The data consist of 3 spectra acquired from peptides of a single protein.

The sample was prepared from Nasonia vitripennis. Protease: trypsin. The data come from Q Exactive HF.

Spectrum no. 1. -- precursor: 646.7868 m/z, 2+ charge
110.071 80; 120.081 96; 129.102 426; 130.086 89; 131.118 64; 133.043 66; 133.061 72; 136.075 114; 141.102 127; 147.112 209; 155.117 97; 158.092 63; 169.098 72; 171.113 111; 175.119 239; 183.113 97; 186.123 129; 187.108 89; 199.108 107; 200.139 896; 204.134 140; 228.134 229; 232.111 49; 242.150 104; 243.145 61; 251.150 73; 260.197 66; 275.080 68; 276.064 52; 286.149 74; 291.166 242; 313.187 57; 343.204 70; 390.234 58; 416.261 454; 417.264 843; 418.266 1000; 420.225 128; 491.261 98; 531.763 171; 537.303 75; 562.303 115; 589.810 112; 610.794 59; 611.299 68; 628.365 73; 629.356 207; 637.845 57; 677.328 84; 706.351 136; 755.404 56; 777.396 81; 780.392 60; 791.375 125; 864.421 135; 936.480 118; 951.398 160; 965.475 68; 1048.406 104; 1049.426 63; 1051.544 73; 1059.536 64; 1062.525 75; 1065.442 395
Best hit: NINC[Carbamidomethyl]NDAAC[Carbamidomethyl]LK (prob. 0.99)
Assigned peaks:
- 129.102: y1-H2O
- 130.086: y1-NH3
- 133.043: Imm-C(cam)
- 147.112: y1
- 200.139: a2
- 228.134: b2
- 260.197: y2
- 420.225: y3
- 491.261: y4
- 562.303: y5
- 677.328: y6
- 791.375: y7
- 951.398: y8
- 1048.406: y9-NH3
- 1065.442: y9

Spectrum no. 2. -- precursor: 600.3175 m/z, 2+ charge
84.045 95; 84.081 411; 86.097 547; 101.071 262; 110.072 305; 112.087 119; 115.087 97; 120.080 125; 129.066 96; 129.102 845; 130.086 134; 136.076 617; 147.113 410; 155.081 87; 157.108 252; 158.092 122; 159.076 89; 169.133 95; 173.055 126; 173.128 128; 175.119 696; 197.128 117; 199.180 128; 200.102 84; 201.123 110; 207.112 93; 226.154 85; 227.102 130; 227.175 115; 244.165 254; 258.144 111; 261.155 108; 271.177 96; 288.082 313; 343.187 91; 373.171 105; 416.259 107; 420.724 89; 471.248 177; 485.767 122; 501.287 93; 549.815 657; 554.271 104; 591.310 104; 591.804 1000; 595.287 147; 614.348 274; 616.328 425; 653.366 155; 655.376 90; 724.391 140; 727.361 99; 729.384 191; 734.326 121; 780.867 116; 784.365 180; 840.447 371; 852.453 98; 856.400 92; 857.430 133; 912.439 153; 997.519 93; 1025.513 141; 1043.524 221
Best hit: RWQPSEQLR (prob. 0.99)
Assigned peaks:
- 84.045: Imm-E-H2O
- 86.097: Imm-L/I
- 101.071: Imm-Q
- 112.087: Imm-R-NH3
- 157.108: y1-H2O
- 158.092: y1-NH3
- 175.119: y1
- 271.177: y2-NH3
- 343.187: b2
- 416.259: y3
- 471.248: b3
- 591.310: p-H2O^2
- 591.804: p-NH3^2
- 729.384: y6
- 784.365: b6
- 912.439: b7
- 997.519: a8
- 1025.513: b8
- 1043.524: y8

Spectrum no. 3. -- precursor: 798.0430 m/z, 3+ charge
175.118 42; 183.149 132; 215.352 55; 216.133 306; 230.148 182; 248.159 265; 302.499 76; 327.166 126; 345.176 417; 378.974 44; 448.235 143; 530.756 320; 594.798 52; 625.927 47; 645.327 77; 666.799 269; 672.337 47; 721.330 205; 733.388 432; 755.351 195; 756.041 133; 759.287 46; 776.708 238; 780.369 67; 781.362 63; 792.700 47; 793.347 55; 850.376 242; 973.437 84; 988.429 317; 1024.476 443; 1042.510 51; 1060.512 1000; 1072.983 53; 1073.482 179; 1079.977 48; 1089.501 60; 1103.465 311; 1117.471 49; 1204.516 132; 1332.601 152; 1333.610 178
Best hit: SKEPC[Carbamidomethyl]KEEDTKPIETGDAETK (prob. 0.99)
Assigned peaks:
- 216.133: b2
- 230.148: y2-H2O
- 248.159: y2
- 327.166: b3-H2O
- 345.176: b3
- 448.235: y4
- 530.756: y10^2
- 594.798: y11^2
- 645.327: y12^2
- 666.799: b11^2
- 721.330: y7
- 850.376: y8
- 988.429: b8
- 1024.476: y18^2
- 1042.510: y10-H2O
- 1060.512: y10
- 1072.983: b19^2
- 1079.977: y19-H2O^2
- 1103.465: b9
- 1204.516: b10
- 1332.601: b11
- 1333.610: b11+i

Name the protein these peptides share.
Carboxylesterase type B domain-containing protein (100121165, A0A7M7G691).

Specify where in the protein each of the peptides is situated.
SKEPCKEEDTKPIETGDAETK (79-99), RWQPSEQLR (286-294), NINCNDAACLK (491-501).

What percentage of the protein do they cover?
Out of 736 residues, 41; that is 6%.